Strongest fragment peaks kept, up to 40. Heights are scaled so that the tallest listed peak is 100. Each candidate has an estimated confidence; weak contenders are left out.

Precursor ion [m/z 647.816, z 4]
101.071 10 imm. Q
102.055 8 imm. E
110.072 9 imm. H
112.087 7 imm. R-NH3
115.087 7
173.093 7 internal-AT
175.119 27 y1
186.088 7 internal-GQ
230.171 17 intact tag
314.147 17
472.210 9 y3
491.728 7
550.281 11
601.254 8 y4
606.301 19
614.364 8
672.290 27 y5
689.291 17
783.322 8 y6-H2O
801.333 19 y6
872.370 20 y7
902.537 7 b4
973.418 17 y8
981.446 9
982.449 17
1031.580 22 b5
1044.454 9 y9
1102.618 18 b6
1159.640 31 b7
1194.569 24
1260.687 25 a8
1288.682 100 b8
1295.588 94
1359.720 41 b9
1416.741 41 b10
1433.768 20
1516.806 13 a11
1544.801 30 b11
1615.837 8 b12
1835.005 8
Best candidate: [TMT6plex]-DEK[TMT6plex]AEAGEAGQATAEAEC[Carbamidomethyl]HR (99%)
Mods: a TMT 6/10/11-plex tag on the N-terminus, a TMT 6/10/11-plex tag on K3 and carbamidomethylation on C18
Elemental formula: C99[13C]8H172N30[15N]2O40S
Theoretical neutral mass: 2587.2338 Da
Share of listed intensity explained: 68%
Backbone bonds with an ion: 15 of 19
Species: Homo sapiens

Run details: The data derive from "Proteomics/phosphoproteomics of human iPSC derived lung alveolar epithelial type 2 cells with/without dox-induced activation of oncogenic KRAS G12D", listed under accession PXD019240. Sample origin: Homo sapiens. Recorded for this sample: strain: iPSC line with NKX2-1 GFP and SFTPC tdTomato reporters; material: iPSC-derived alveolar epithelial type 2 cells; genotype: doxycycline-inducible KRAS G12D in AAVS1; extract: whole proteome; tmt mix: doxycycline vs vehicle. Proteolytic enzyme: trypsin. Run on Q Exactive HF-X. Where isotope peaks gave a fragment's charge, it was converted to its singly charged m/z.